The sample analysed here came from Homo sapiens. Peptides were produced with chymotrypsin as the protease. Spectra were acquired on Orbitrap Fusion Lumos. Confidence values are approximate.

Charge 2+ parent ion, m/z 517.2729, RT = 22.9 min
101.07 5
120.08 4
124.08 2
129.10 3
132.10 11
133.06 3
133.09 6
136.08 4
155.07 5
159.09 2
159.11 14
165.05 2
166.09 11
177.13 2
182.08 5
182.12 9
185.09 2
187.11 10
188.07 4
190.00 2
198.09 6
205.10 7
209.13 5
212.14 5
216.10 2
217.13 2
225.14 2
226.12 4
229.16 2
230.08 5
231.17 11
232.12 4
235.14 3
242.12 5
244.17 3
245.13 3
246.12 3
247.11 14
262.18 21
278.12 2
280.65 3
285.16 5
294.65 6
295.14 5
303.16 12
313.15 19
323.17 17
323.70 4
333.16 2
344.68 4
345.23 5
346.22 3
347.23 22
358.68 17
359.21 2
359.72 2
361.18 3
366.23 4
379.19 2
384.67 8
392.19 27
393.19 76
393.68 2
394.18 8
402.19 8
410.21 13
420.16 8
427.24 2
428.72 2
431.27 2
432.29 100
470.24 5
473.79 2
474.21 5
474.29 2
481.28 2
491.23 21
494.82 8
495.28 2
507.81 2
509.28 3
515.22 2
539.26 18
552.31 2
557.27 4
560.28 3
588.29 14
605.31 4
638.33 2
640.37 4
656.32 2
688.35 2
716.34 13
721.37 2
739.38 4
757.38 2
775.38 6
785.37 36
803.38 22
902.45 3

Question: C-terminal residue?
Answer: That is leucine or isoleucine (L/I).

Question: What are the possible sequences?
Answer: VM(ox)FPPQSVL, 99%

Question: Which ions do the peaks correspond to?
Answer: y1 +L 132.10 | y2 +V 231.17 | y6 640.37 | b2 +VM(ox) 247.11 | b3 +F 394.18 | b4 +P 491.23 | b5 +P 588.29 | b6 +Q 716.34 | b7 +S 803.38 | b8 +V 902.45 | b4-CH4SO 427.24 | b7-CH4SO 739.38 | b7-H2O 785.37 | a6 688.35 | a7 775.38 | PQS-H2O internal 295.14 | PQS internal 313.15 | PPQ internal 323.17 | PPQS internal 410.21 | FPPQ internal 470.24 | imm(Q) 101.07 | imm(F) 120.08

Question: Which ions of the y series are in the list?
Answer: y1, y2 and y6.

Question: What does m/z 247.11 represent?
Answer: Peak m/z 247.11 -> b2: the first 2 residues (VM), charge 1+.